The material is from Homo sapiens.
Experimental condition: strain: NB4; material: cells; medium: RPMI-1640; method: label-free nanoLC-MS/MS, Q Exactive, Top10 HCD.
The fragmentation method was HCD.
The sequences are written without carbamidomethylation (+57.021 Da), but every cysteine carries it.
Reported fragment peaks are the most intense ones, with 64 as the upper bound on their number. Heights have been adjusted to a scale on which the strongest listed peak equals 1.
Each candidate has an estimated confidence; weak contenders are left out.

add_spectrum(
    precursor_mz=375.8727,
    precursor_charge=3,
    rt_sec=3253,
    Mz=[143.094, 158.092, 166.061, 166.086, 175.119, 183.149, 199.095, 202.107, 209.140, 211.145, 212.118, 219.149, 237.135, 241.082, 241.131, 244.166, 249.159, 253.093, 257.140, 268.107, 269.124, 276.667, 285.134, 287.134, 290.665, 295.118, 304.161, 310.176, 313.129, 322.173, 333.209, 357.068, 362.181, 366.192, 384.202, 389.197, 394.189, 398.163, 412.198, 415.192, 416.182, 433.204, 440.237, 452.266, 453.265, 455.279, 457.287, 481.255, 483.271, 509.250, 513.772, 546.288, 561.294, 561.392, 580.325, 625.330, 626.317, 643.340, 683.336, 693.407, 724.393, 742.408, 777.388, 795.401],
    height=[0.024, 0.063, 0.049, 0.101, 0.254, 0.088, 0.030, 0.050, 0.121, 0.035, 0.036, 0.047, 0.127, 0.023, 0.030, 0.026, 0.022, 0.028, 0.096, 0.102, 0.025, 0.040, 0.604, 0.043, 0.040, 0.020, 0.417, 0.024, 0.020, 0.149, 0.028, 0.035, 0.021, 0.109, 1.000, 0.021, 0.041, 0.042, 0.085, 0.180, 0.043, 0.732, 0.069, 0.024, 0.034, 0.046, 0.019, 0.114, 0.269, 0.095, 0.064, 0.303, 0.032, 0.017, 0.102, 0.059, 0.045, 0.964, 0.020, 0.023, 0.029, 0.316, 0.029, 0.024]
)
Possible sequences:
* VFHVPLEER (very strong, 99%)
Elemental formula: C52H80N14O14
Error: -1.4 ppm
Explained intensity: 84%
Protein: Vigilin (HDLBP, Q00341)
Taxon: Homo sapiens
Precursor neutral mass: 1124.596 Da
Interpreted peaks:
* 158.09 = y1-17
* 175.12 = y1
* 183.15 = internal-PL-28
* 209.14 = internal-HV-28
* 211.15 = internal-PL
* 219.15 = a2
* 237.14 = internal-HV
* 257.14 = internal-FH-28
* 285.13 = internal-FH
* 287.13 = y2-17
* 290.67 = b5^2
* 304.16 = y2
* 322.17 = y5^2
* 366.19 = b3-18
* 384.20 = b3
* 415.19 = y3-18
* 416.18 = y3-17
* 433.20 = y3
* 440.24 = y7^2
* 455.28 = a4
* 481.26 = internal-FHVP
* 483.27 = b4
* 513.77 = y8^2
* 546.29 = y4
* 580.33 = b5
* 625.33 = y5-18
* 626.32 = y5-17
* 643.34 = y5
* 693.41 = b6
* 724.39 = y6-18
* 742.41 = y6